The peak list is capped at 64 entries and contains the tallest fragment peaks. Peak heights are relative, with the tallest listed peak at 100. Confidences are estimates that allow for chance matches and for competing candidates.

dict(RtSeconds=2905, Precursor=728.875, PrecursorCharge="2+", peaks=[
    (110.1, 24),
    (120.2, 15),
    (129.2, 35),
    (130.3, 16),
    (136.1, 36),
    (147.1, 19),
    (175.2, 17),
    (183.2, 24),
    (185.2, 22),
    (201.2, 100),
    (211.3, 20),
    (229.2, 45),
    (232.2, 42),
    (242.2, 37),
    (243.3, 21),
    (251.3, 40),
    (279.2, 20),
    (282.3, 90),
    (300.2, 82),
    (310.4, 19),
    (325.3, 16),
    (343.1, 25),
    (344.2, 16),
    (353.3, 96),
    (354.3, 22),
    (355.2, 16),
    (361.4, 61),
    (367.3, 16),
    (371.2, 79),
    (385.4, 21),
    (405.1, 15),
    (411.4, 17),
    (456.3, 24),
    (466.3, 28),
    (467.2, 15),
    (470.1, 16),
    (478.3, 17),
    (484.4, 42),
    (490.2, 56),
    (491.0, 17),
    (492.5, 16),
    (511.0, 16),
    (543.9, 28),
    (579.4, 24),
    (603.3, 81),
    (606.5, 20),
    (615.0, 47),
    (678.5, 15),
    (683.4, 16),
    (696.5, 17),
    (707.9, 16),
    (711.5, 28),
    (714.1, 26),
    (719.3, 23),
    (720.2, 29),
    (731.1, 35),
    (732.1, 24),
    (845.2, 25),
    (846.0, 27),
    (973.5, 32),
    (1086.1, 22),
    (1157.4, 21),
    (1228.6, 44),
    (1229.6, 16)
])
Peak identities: 175.2: y1 +R, 232.2: y2 +G, 361.4: y3 +E, 490.2: y4 +E, 603.3: y5 +L, 973.5: y8 +QNQ, 543.9: y9^2 +L, 579.4: y10^2 +A, 1228.6: y11 +A, 615.0: y11^2, 229.2: b2 +EV, 300.2: b3 +A, 371.2: b4 +A, 484.4: b5 +L, 282.3: b3-H2O, 353.3: b4-H2O, 466.3: b5-H2O, 201.2: a2, 456.3: a5, 343.1: a4 or y3-H2O, 720.2: precursor-H2O^2, 354.3: b4-H2O 13C, 1229.6: y11 13C
Assignment: EVAALQNQLEEGR, 0.99
PTMs: none
Calculated mass: 1455.7318 Da
Intensity explained: 56%
Precursor neutral mass: 1455.735 Da
Order not shown by the fragments: E1-V2, Q6-Q8

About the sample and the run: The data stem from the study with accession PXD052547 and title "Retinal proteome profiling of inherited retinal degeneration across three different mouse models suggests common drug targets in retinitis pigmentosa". The sample originates from Mus musculus. Recorded for this sample: material: retina; genotype: RhoP23H/WT heterozygous; health: retinitis pigmentosa model (autosomal dominant). The protease here was trypsin. The instrument in this experiment was Orbitrap Fusion Lumos; ions were fragmented by HCD. Fragment masses are of low resolution, good to about 0.5 m/z.